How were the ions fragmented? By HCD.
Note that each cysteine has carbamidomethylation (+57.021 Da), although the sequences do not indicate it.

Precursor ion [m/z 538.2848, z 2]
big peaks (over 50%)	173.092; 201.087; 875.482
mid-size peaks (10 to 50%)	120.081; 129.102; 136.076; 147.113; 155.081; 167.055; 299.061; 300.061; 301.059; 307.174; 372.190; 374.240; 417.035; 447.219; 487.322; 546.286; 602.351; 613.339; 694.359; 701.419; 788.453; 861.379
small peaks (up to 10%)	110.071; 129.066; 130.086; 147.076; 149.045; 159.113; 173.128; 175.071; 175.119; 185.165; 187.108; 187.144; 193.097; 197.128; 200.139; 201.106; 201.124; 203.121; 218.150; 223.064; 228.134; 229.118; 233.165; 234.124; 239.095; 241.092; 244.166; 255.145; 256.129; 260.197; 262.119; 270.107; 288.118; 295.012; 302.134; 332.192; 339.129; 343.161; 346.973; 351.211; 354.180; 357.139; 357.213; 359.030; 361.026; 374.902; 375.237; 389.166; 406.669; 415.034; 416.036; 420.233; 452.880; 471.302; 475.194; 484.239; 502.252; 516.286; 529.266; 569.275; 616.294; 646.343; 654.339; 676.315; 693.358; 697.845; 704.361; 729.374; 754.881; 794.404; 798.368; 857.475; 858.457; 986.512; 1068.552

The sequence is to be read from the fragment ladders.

The precursor appears at m/z 538.2848 with charge 2+; its neutral mass is 1074.555 Da.

y series, C-terminal residue first, counted from water plus a proton (19.018):
y1 147.113: +128.095 = K
y2 260.197: +113.084 = L/I
y3 374.240: +114.043 = N
y4 487.322: +113.082 = L/I
y5 602.351: +115.029 = D
y6 701.419: +99.068 = V
y7 788.453: +87.034 = S
y8 875.482: +87.029 = S
The last y ion falls 200.08 short of MH+, which corresponds to perhaps A + E (order unknown)

b ladder (N-terminus first), start = proton (1.007):
b2 201.087: +200.080 = perhaps A + E (order unknown)
b3 288.118: +87.031 = S

That gives <200.080>SSVDLNLK; these steps do not settle the rest. Leu and Ile weigh the same, so both are written L.

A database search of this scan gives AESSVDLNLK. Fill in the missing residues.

AE accounts for the 200.080 gap (calc. 200.080).
The peptide's calculated mass is 1074.556 Da.

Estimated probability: 0.99
Peaks accounted for:
| m/z | ion |
|---|---|
| 129.10 | y1-H2O |
| 130.09 | y1-NH3 |
| 147.08 | internal SS-CO |
| 147.11 | y1 |
| 159.11 | internal SV-CO |
| 173.09 | a2 |
| 175.07 | internal SS |
| 187.11 | internal SV |
| 200.14 | internal LN-CO |
| 201.09 | b2 |
| 201.12 | internal DL-CO |
| 228.13 | internal LN |
| 229.12 | internal DL |
| 260.20 | y2 |
| 270.11 | b3-H2O |
| 288.12 | b3 |
| 302.13 | internal SVD |
| 343.16 | internal DLN |
| 351.21 | y6++ |
| 357.14 | b4-H2O |
| 357.21 | y3-NH3 |
| 374.24 | y3 |
| 389.17 | internal SSVD |
| 487.32 | y4 |
| 602.35 | y5 |
| 701.42 | y6 |
| 788.45 | y7 |
| 798.37 | b8-H2O |
| 857.48 | y8-H2O |
| 858.46 | y8-NH3 |
| 875.48 | y8 |
| 986.51 | y9-H2O |